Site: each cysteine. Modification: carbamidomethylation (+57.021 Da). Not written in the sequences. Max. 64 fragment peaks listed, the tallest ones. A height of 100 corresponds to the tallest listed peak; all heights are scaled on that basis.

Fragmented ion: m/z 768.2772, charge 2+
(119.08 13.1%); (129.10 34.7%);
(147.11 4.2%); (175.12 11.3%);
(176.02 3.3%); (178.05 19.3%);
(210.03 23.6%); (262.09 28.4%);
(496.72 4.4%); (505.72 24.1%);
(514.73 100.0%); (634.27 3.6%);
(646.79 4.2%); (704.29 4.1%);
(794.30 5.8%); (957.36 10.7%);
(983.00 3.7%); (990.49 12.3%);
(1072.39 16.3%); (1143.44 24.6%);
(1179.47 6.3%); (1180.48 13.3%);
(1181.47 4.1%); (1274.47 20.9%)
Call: TCMADYCNCANR
Estimated probability: 0.99
PTMs: only the fixed ones
Molecular formula: C57H90N20O22S4
Calculated monoisotopic mass: 1534.5421 Da
Intensity explained: 31%
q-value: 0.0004
Source protein: Hemolectin (Hml, Q9U5D0)
Organism: Drosophila melanogaster
Order not shown by the fragments: T1-C2, N8-N11
Ions assigned: 175.12 = y1, 262.09 = b2, 634.27 = y5, 794.30 = y6, 957.36 = y7, 1072.39 = y8, 1143.44 = y9, 1274.47 = y10

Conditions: The sample was taken from Drosophila melanogaster. The sample: material: whole larvae lysate; extract: anti-Myc immunoprecipitation. The protein sample was treated with trypsin for digestion. Acquisition was done on Q Exactive.